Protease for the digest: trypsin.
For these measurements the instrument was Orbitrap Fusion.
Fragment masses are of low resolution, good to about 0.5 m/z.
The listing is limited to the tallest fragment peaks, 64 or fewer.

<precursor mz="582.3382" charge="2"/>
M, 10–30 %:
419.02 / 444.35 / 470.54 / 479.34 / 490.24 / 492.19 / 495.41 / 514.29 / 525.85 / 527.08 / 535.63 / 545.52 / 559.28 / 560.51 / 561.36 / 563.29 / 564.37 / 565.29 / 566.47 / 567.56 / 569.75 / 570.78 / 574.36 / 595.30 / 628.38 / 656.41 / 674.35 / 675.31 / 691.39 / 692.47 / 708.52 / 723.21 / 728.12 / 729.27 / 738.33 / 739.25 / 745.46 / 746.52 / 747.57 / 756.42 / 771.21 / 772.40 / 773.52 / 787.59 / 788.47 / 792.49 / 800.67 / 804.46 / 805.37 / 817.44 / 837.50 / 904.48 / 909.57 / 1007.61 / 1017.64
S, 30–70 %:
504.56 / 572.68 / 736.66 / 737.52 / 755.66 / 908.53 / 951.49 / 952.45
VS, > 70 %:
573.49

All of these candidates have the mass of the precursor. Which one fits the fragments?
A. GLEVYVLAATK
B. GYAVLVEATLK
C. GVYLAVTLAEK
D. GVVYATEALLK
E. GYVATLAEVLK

Which one? D, GVVYATEALLK. Matched b and y ion counts: 1 for A, 5 for B, 5 for C, 11 for D and 6 for E.

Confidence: very high, 99%
Peak labels:
444.35,y4
674.35,y6
745.46,y7
908.53,y8
1007.61,y9
504.56,y9(2+)
490.24,b5
904.48,b9
1017.64,b10
656.41,y6-H2O
746.52,y7 iso1
909.57,y8 iso1